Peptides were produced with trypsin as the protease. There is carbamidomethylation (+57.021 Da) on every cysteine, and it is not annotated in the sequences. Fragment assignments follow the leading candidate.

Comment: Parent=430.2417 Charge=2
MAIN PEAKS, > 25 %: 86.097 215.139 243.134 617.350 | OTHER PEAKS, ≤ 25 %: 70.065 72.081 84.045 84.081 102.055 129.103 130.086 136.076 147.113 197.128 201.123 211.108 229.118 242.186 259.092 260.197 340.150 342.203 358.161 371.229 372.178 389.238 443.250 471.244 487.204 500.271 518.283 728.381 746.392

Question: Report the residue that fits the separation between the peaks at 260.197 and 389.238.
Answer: Gap of 129.041 observed, consistent with residue mass 129.043 for glutamate (E).

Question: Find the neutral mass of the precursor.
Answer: Applying (m/z − 1.00728) × 2 yields 858.469 Da.

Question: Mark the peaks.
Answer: 72.081 -> imm. V, 84.045 -> imm. E-H2O, 84.081 -> imm. K-NH3, 86.097 -> imm. L/I, 102.055 -> imm. E, 129.103 -> y1-H2O, 130.086 -> y1-NH3, 147.113 -> y1, 201.123 -> internal EV-CO, 211.108 -> internal EV-H2O, 215.139 -> a2, 229.118 -> internal EV, 242.186 -> y2-H2O, 243.134 -> b2, 259.092 -> internal EE, 260.197 -> y2, 340.150 -> internal EVE-H2O, 342.203 -> b3, 358.161 -> internal EVE, 371.229 -> y3-H2O, 372.178 -> internal EEL, 389.238 -> y3, 443.250 -> a4, 471.244 -> b4, 487.204 -> internal EVEE, 500.271 -> y4-H2O, 518.283 -> y4, 617.350 -> y5, 728.381 -> y6-H2O, 746.392 -> y6

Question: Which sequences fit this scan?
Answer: LEVEELK - confident

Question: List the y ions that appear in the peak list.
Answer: y1, y2, y3, y4, y5 and y6.

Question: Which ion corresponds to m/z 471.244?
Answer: The peak at m/z 471.244 comes from b4, that is, the first 4 residues (LEVE), charge 1+.